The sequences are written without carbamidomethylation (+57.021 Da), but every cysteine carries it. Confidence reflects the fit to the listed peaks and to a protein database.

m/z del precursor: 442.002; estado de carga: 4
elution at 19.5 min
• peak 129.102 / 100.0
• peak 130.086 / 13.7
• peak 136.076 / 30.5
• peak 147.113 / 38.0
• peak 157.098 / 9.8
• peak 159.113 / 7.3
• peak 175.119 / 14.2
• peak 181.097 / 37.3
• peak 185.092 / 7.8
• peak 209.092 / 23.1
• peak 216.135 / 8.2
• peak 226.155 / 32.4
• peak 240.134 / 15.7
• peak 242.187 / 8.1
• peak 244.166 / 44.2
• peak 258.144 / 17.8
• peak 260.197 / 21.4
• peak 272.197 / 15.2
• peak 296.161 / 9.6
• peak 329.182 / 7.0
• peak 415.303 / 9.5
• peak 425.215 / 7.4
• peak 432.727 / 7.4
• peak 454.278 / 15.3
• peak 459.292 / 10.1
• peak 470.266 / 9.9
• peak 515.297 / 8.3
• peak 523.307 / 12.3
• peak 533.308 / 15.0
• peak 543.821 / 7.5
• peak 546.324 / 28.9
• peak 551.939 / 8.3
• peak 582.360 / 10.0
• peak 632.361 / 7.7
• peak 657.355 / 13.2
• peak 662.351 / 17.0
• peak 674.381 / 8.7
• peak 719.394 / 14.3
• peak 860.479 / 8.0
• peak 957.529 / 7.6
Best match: EPPKVEKPSVQSSKPK [fairly confident]
PTMs: none | Molecular formula: C78H133N21O25 | Monoisotopic mass: 1763.9781 Da | Bond coverage: 7 of 15 | Protein match: Microtubule-associated protein 6 (MAP6, Q96JE9) | Precursor neutral mass: 1763.979 Da | Stretches of unproven order: E1-K7, S9-V10, S13-K14
Matched peaks:
  129.102 y1-H2O
  130.086 y1-NH3
  147.113 y1
  209.092 b2-H2O
  226.155 y2-H2O
  244.166 y2
  296.161 a3
  329.182 y6-NH3(2+)
  459.292 y4
  470.266 y9-H2O(2+)
  533.308 b5-H2O
  546.324 y5
  582.360 int PKVEK
  657.355 y6-NH3
  662.351 b6-H2O
  674.381 y6
  860.479 y8
  957.529 y9

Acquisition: The sample derives from Homo sapiens. Protein cleavage by trypsin. Dissociation method: HCD.